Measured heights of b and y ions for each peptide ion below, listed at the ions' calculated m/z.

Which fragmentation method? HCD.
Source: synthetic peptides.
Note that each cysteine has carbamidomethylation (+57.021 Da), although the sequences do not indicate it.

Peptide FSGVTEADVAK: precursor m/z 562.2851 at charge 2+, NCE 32
147.113/0.05 [y1+]
218.150/0.12 [y2+]
235.108/0.34 [b2+]
292.129/0.20 [b3+]
317.218/0.14 [y3+]
367.190/0.04 [y7++]
391.198/0.04 [b4+]
432.245/0.10 [y4+]
503.282/0.20 [y5+]
632.325/0.20 [y6+]
733.373/1.00 [y7+]
832.441/0.11 [y8+]
889.463/0.67 [y9+]
976.495/0.41 [y10+]

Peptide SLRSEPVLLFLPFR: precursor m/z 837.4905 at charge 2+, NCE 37
175.119/0.35 [y1+]
201.123/0.12 [b2+]
322.187/0.04 [y2+]
357.224/0.22 [b3+]
385.214/0.02 [b7++]
419.240/0.26 [y3+]
441.756/0.11 [b8++]
444.257/0.08 [b4+]
498.298/0.09 [b9++]
532.324/0.11 [y4+]
571.832/0.01 [b10++]
573.299/0.34 [b5+]
679.393/0.15 [y5+]
737.432/0.09 [y12++]
769.420/0.14 [b7+]
792.477/0.16 [y6+]
793.974/0.04 [y13++]
882.504/0.29 [b8+]
905.561/0.18 [y7+]
995.588/0.26 [b9+]
1004.629/0.07 [y8+]
1101.682/1.00 [y9+]
1142.657/0.25 [b10+]
1230.724/0.14 [y10+]
1255.741/0.21 [b11+]
1317.757/0.35 [y11+]
1499.862/0.04 [b13+]

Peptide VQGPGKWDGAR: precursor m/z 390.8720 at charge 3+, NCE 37
175.119/0.31 [y1+]
228.134/0.08 [b2+]
246.156/0.02 [y2+]
303.178/1.00 [y3+]
366.693/0.04 [y6++]
395.204/0.05 [y7++]
418.204/0.36 [y4+]
443.730/0.10 [y8++]
472.241/0.06 [y9++]
604.284/0.76 [y5+]
732.379/0.13 [y6+]
789.400/0.40 [y7+]
886.453/0.08 [y8+]